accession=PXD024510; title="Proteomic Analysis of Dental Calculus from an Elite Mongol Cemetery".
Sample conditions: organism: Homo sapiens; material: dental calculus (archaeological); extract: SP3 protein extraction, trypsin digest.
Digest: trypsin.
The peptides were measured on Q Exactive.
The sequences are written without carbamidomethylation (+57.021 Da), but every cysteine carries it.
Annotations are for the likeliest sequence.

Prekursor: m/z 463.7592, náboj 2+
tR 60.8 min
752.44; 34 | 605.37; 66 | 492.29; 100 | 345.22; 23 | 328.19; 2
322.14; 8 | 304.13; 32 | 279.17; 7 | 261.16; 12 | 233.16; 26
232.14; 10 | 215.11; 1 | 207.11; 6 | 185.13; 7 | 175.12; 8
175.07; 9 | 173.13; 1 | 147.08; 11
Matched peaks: y1 at 175.12, y2 at 232.14, y3 at 345.22, y4 at 492.29, y5 at 605.37, y6 at 752.44, b2 at 175.07, b3 at 322.14, y2-NH3 at 215.11, y3-NH3 at 328.19, b3-H2O at 304.13, a2 at 147.08, int(FL-CO) at 233.16, int(FL) at 261.16
Suggested sequence: SSFLFLGR
Match confidence: 99%
PTMs: none
Calculated mass: 925.5022 Da
Precursor mass error: +1.8 ppm
Matched intensity: 94%
Cleavages seen: 6 of 7
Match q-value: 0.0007
Observed mass: 925.504 Da
Order not shown by the fragments: none